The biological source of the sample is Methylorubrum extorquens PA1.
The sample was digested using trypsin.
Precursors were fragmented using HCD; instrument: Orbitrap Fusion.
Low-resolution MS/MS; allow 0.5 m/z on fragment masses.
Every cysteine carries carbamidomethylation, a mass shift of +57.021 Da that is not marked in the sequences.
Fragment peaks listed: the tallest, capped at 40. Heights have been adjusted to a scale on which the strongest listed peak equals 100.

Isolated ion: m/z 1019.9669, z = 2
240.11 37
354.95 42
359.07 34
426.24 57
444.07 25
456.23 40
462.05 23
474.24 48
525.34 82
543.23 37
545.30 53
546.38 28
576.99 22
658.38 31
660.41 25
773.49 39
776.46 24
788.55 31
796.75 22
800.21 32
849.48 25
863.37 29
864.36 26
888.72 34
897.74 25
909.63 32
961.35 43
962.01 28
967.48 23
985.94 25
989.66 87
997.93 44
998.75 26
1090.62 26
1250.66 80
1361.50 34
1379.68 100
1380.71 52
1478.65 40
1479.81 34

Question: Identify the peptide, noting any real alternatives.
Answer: {"VSTDGTVECTTDDIADAIR": 0.99}

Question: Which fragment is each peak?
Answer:
359.07	y3
474.24	y4
545.30	y5
658.38	y6
773.49	y7
888.72	y8
989.66	y9
1090.62	y10
1250.66	y11
1379.68	y12
1478.65	y13
660.41	b7
543.23	b6-H2O
1380.71	y12 isotope
1479.81	y13 isotope

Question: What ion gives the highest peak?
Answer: The peak at m/z 1379.68 is assigned to y12, which represents the last 12 residues (ECTTDDIADAIR), charge 1+.

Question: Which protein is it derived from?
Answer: DUF4194 domain-containing protein (KEC54_12225, A0AAX3WKV9), residues 123 to 141; number of other genes with the same peptide: 2.